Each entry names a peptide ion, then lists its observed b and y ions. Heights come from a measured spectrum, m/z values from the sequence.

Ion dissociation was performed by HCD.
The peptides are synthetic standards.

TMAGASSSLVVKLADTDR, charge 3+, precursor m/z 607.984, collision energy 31
175.119 25 y(1)
233.095 50 b(2)
290.146 1 y(2)
304.133 8 b(3)
361.154 2 b(4)
391.194 25 y(3)
409.722 2 y(7)(2+)
459.256 2 y(8)(2+)
506.221 7 y(4)
508.790 2 y(9)(2+)
565.332 4 y(10)(2+)
577.258 18 y(5)
608.848 23 y(11)(2+)
652.364 11 y(12)(2+)
690.342 27 y(6)
695.880 27 y(13)(2+)
731.399 15 y(14)(2+)
759.910 48 y(15)(2+)
766.903 2 b(16)(2+)
795.428 100 y(16)(2+)
818.437 30 y(7)
824.417 1 b(17)(2+)
860.949 3 y(17)(2+)
917.505 36 y(8)
1016.573 24 y(9)
1129.658 7 y(10)
1216.690 6 y(11)
1303.722 3 y(12)

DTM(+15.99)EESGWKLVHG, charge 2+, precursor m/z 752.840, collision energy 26
213.098 100 y(2)
217.082 14 b(2)
312.167 12 y(3)
364.117 13 b(3)
425.251 16 y(4)
493.160 12 b(4)
553.346 13 y(5)
571.285 10 y(10)(2+)
622.202 6 b(5)
644.803 34 y(11)(2+)
695.327 33 y(12)(2+)
715.324 42 b(12)(2+)
796.446 16 y(7)
883.478 37 y(8)
952.335 7 b(8)
1012.521 15 y(9)
1141.564 19 y(10)
1193.514 7 b(10)
1292.583 26 b(11)

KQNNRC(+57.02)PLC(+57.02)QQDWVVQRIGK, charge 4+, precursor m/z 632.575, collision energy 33
147.113 5 y(1)
204.134 8 y(2)
257.161 2 b(2)
301.193 3 y(5)(2+)
317.218 4 y(3)
321.178 1 b(5)(2+)
350.727 16 y(6)(2+)
400.261 6 y(7)(2+)
401.193 6 b(6)(2+)
449.719 2 b(7)(2+)
473.319 9 y(4)
476.559 1 b(11)(3+)
493.301 6 y(8)(2+)
506.261 24 b(8)(2+)
514.901 2 b(12)(3+)
550.814 1 y(9)(2+)
576.928 2 b(13)(3+)
586.277 22 b(9)(2+)
601.378 42 y(5)
641.348 2 b(5)
650.306 21 b(10)(2+)
700.446 100 y(6)
714.335 11 b(11)(2+)
737.693 4 b(17)(3+)
757.713 2 y(18)(3+)
758.888 2 y(12)(2+)
771.849 75 b(12)(2+)
794.395 2 b(19)(3+)
799.515 37 y(7)
801.378 5 b(6)
863.956 1 y(14)(2+)
864.888 11 b(13)(2+)
914.422 4 b(14)(2+)
985.594 8 y(8)
1011.515 4 b(8)
1100.621 5 y(9)
1171.546 1 b(9)
1228.680 1 y(10)

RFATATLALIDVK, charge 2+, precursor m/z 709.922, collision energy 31
147.113 60 y(1)
246.181 100 y(2)
324.677 1 b(6)(2+)
361.208 39 y(3)
375.214 1 b(3)
381.219 18 b(7)(2+)
416.737 50 b(8)(2+)
473.279 32 b(9)(2+)
474.292 16 y(4)
476.262 1 b(4)
529.821 11 b(10)(2+)
547.299 3 b(5)
587.376 7 y(5)
648.346 10 b(6)
658.413 4 y(6)
761.430 19 b(7)
771.497 2 y(7)
832.468 58 b(8)
872.545 1 y(8)
945.552 50 b(9)
1058.636 20 b(10)
1173.663 99 b(11)
1262.735 2 y(12)
1272.731 19 b(12)

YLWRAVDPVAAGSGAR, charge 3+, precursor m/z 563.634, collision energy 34
175.119 10 y(1)
277.155 5 b(2)
303.178 4 y(3)
390.210 7 y(4)
393.217 3 y(9)(2+)
447.231 47 y(5)
452.737 7 b(7)(2+)
500.265 2 y(11)(2+)
501.264 10 b(8)(2+)
518.268 44 y(6)
550.798 1 b(9)(2+)
586.317 1 b(10)(2+)
589.305 100 y(7)
613.834 2 y(13)(2+)
619.335 4 b(4)
688.374 8 y(8)
690.372 3 b(5)
706.873 13 y(14)(2+)
763.415 2 y(15)(2+)
785.426 12 y(9)
789.441 8 b(6)
900.453 1 y(10)
904.468 69 b(7)
1001.520 14 b(8)
1100.589 5 b(9)
1171.626 2 b(10)